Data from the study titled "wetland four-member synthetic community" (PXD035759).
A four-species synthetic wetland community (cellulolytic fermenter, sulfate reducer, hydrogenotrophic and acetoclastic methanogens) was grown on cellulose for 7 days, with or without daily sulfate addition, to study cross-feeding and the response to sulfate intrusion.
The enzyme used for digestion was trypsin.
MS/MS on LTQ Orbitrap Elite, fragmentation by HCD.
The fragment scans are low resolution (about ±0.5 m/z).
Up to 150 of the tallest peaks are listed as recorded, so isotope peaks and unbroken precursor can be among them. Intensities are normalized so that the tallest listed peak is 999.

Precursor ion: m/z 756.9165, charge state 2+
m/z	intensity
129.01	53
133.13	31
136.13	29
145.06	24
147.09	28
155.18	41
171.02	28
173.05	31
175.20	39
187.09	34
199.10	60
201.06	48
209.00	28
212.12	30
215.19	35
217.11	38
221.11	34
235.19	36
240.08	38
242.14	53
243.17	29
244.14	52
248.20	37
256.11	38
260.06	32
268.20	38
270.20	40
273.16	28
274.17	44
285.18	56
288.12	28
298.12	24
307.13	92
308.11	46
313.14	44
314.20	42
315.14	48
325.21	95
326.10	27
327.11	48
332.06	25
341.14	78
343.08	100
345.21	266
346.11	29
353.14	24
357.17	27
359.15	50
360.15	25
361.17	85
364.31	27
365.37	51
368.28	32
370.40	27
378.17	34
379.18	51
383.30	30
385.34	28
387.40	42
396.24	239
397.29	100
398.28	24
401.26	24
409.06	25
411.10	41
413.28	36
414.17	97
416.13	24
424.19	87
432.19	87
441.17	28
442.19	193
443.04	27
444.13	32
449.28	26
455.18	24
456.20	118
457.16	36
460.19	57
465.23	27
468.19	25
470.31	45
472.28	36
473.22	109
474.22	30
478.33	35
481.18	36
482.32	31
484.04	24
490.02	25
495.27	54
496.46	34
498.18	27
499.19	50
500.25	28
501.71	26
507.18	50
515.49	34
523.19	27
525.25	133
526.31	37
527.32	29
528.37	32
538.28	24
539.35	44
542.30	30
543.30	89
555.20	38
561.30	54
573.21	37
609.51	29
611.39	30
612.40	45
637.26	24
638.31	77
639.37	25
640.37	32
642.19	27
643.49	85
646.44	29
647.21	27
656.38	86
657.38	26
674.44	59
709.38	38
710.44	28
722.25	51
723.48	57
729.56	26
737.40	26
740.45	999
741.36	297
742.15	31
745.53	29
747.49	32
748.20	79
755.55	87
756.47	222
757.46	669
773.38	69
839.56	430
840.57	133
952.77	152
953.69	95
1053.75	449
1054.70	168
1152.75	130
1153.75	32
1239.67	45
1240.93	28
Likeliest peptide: TN[Deamidated]GSVTIVPGIQPTK (firm)
Mods: deamidation on N2
Molecular formula: C66H113N17O23
Explained intensity: 46%
Backbone bonds with an ion: 12 of 14
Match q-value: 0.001
Protein: Cellulosome anchoring protein cohesin region (Ccel_0728, B8I7V0)
Measured neutral mass: 1511.818 Da
Order not shown by the fragments: T1-N2, G10-I11
Assigned peaks:
y1	147.09
b2-18	199.10
b2	217.11
y2	248.20
b3-18	256.11
b3	274.17
b4-18	343.08
y3	345.21
b4	361.17
a5	432.19
b5-18	442.19
b5-18 isotope	443.04
y4-17	456.20
y4-17 isotope	457.16
b5	460.19
y4	473.22
y4 isotope	474.22
b6-18	543.30
b6	561.30
y6	643.49
b7-18	656.38
b7	674.44
y7-17	723.48
y7	740.45
y7 isotope	741.36
b8	773.38
y8	839.56
y8 isotope	840.57
y9	952.77
y9 isotope	953.69
y10	1053.75
y10 isotope	1054.70
y11	1152.75
y11 isotope	1153.75